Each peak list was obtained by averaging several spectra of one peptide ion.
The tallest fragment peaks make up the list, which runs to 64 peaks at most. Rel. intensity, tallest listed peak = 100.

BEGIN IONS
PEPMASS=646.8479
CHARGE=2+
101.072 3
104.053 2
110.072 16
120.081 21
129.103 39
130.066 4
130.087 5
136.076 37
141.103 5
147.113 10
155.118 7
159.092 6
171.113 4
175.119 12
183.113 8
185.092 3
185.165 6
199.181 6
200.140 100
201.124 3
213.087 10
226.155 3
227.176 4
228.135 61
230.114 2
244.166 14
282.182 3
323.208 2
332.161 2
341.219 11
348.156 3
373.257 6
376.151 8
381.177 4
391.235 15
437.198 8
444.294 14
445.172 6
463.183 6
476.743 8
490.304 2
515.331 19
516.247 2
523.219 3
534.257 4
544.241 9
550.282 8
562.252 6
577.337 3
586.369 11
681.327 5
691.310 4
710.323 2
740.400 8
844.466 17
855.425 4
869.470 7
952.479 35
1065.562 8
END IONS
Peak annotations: y1 at 147.113, y2 at 244.166, y3 at 391.235, y4 at 490.304, y5 at 577.337, y6 at 740.400, y7 at 855.425, y8 at 952.479, y8(2+) at 476.743, y9 at 1065.562, b2 at 228.135, b3 at 341.219, y1-18 at 129.103, y1-17 at 130.087, y2-18 at 226.155, b3-18 at 323.208, a2 at 200.140, internal PD-28 at 185.092, internal II-28 at 199.181, internal PD at 213.087, internal II at 227.176, internal PDY at 376.151, internal PDYS at 463.183, internal PDYSV at 562.252, imm F at 120.081, imm Y at 136.076
First choice: NIIPDYSVFPK
Probability correct: 99%
Modified residues: none
Elemental formula: C62H93N13O17
Explained intensity: 67%
Backbone bonds with an ion: 9 of 10
Order not shown by the fragments: N1-I2

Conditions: The sample was sourced from Escherichia coli. Dissociation method: HCD.